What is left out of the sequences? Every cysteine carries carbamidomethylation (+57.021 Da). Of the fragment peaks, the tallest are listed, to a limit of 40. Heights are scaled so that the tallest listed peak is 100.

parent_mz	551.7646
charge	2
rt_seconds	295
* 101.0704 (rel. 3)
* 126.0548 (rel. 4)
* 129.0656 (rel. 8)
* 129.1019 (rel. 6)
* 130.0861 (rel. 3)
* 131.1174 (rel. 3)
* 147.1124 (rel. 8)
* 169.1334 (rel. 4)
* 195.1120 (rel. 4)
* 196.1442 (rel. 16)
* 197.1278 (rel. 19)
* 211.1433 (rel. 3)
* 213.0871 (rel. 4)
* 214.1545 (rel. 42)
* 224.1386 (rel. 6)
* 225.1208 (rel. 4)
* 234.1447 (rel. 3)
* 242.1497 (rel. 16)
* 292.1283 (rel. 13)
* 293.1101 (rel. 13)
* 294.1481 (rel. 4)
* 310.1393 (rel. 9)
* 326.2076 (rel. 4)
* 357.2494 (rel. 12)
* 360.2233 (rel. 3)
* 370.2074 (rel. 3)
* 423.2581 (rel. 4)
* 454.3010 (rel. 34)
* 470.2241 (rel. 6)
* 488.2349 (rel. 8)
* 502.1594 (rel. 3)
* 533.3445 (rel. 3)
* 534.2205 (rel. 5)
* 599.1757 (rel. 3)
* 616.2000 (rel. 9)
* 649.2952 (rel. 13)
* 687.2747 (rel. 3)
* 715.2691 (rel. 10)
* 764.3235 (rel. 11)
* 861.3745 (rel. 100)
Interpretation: QIPDCENVK
Certainty: firm
Share of listed intensity explained: 57%
Bond coverage: 5 of 8
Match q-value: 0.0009
Neutral mass: 1101.515 Da
Residues the ladder does not order: Q1-I2, C5-E6, N7-V8
Explained peaks: 101.0704 = a1 | 129.1019 = y1-H2O | 130.0861 = y1-NH3 | 147.1124 = y1 | 211.1433 = int. IP | 213.0871 = int. PD | 214.1545 = a2 | 224.1386 = b2-H2O | 225.1208 = b2-NH3 | 242.1497 = b2 | 360.2233 = y3 | 502.1594 = int. PDCE | 616.2000 = int. PDCEN | 649.2952 = y5 | 715.2691 = int. PDCENV | 764.3235 = y6 | 861.3745 = y7

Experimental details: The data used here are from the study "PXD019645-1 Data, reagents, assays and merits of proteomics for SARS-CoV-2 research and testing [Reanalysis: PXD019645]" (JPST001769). Digestion protease: trypsin. Measurements were performed with Orbitrap Fusion Lumos as the instrument.